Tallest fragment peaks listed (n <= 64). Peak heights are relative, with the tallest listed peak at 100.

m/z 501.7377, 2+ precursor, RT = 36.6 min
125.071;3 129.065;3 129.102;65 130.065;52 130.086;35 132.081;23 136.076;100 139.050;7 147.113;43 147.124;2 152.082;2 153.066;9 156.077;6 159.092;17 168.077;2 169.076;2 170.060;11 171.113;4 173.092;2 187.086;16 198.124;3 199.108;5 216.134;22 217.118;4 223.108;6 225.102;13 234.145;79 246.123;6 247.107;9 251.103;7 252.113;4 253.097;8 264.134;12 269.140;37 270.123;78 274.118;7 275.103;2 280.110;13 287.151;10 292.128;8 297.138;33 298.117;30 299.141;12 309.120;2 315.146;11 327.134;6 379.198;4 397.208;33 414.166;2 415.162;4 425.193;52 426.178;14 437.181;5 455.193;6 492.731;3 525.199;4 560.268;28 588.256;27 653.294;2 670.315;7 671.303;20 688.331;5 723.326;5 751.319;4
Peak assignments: 136.076 (immonium Y), 234.145 (y2), 129.102 (y1-H2O), 425.193 (b3-H2O), 147.113 (y1), 130.086 (y1-NH3), 297.138 (b2-H2O), 397.208 (y3), 298.117 (b2-NH3), 560.268 (y4), 588.256 (b4-H2O), 216.134 (y2-H2O), 671.303 (y5-NH3), 159.092 (immonium W), 426.178 (b3-NH3), 299.141 (internal-YY-CO), 264.134 (internal-QY-CO), 315.146 (b2), 287.151 (a2), 292.128 (internal-QY), 251.103 (internal-YS), 670.315 (y5-H2O), 455.193 (internal-QYY), 327.134 (internal-YY), 223.108 (internal-YS-CO), 688.331 (y5), 217.118 (y2-NH3), 379.198 (y3-H2O), 751.319 (b5-H2O), 492.731 (parent-H2O++), 414.166 (internal-YYS)
Top hit: QWQYYSK (99%)
Chemical formula: C48H63N11O13
Theoretical neutral mass: 1001.4607 Da
Precursor error: +0.2 ppm
Matched intensity: 67%
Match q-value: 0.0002
Species: Treponema denticola
Precursor neutral mass: 1001.461 Da
Residues the ladder does not order: Q1-W2

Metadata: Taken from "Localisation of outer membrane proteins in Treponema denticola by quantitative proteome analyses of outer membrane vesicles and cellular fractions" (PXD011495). Source organism: Treponema denticola ATCC 35405. The sample: strain: ATCC 35405. Protease for the digest: trypsin. Acquisition instrument: Q Exactive.